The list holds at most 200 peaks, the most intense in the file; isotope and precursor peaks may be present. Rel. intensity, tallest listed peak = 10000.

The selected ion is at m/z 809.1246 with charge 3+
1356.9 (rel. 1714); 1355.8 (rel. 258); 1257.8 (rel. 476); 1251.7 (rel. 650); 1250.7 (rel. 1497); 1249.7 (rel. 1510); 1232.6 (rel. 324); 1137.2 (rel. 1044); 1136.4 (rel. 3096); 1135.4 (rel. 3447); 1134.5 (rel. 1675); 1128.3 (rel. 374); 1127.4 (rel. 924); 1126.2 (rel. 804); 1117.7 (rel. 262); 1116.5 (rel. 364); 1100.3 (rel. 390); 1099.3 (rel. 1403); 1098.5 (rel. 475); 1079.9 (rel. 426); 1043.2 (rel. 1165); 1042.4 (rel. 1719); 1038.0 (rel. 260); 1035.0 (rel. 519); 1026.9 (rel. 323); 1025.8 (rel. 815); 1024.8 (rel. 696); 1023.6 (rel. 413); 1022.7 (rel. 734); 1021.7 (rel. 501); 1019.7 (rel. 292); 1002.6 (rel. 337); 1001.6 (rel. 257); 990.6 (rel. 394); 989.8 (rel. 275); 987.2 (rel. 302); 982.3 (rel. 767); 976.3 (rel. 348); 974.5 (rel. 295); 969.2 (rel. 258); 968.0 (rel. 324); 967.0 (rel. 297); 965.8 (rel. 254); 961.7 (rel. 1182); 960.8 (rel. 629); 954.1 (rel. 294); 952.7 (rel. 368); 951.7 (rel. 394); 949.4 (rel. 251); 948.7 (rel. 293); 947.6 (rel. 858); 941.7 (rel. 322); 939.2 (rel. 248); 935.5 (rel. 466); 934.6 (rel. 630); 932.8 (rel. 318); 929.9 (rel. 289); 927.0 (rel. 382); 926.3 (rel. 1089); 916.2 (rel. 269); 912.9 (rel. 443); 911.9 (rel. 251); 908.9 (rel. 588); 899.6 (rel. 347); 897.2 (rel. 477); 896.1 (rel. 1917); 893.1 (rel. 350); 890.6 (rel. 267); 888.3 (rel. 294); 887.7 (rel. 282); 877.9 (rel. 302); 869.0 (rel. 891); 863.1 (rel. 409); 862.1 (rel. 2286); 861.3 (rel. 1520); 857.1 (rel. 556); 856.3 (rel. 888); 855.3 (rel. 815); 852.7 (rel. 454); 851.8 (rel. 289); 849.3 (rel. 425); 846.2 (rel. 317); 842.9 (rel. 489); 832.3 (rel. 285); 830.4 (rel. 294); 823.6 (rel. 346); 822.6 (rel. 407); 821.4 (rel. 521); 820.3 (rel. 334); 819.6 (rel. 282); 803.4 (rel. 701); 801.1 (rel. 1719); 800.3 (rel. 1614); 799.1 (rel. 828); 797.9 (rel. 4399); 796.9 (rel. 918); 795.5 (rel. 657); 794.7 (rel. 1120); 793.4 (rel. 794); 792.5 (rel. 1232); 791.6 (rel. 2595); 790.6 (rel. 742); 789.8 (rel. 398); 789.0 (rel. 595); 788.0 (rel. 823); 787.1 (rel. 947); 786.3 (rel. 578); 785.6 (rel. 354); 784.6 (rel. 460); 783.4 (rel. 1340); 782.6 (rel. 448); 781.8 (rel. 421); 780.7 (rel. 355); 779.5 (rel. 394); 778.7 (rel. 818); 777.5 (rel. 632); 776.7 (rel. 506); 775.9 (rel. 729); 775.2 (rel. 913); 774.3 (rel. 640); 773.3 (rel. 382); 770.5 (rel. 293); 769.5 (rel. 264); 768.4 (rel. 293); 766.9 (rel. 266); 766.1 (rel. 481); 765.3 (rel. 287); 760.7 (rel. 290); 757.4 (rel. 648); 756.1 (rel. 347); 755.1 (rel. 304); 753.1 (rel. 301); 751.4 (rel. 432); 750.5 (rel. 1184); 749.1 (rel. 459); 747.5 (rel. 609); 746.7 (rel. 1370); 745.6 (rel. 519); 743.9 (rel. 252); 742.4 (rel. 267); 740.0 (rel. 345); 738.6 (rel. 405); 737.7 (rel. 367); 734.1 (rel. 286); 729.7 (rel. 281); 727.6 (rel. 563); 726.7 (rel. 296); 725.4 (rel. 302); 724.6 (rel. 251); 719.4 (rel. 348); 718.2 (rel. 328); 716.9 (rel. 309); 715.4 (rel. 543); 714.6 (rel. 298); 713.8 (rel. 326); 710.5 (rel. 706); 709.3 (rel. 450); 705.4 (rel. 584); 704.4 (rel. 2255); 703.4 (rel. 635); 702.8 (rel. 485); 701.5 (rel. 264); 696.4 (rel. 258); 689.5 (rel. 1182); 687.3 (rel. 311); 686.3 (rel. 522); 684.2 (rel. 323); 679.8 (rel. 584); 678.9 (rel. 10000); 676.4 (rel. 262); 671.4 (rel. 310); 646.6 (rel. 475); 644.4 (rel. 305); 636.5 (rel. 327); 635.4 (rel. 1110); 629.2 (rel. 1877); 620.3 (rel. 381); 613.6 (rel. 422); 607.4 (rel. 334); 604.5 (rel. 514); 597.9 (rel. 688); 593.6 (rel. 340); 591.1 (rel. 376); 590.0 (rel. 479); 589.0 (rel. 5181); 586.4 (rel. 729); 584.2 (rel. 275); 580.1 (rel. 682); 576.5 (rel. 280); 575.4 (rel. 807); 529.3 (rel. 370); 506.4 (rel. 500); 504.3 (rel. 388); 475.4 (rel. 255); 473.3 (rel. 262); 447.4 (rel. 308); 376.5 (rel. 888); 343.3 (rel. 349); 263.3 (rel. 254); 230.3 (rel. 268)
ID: [+229.1629]-LYEWISIDK[+229.1629]DEAGAK[+229.1629] (99%)
Modified residues: a TMT 6/10/11-plex tag on the N-terminus, a TMT 6/10/11-plex tag on K9 and a TMT 6/10/11-plex tag on K15 | Molecular formula: C103[13C]12H180N21[15N]3O32 | Calculated mass: 2424.3509 Da | Precursor mass error: +0.4 ppm | Share of listed intensity explained: 20% | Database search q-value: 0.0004 | Residues the ladder does not order: Y2-E3, S6-I7, K9-D10
Fragment assignments:
ion	m/z
y7++	589.0
y5	704.4
y12++	896.1
y14++	1042.4
b7	1134.5
b10++	861.3
b8	1249.7
b8 isotope	1250.7
y10++	746.7
b12++	961.7
b3	635.4
b11++	926.3
y1	376.5
b14++	1025.8
y4	575.4
b5	934.6
y5 isotope	705.4
b4	821.4
b5 isotope	935.5
y3	504.3
b1	343.3
b3 isotope	636.5
y2	447.4
y4 isotope	576.5

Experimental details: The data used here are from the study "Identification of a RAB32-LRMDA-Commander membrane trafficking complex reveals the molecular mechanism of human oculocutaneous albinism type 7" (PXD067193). The biological source of the sample is Homo sapiens. Conditions of this sample: material: GFP-trap pulldown from cultured cells; treatment: GFP-trap pull-down; method: TMT 10plex, high-pH fractionated, SPS-MS3, Proteome Discoverer result file. Digestion was done with trypsin. The fragments were produced by CID. Low-resolution MS/MS; allow 0.5 m/z on fragment masses.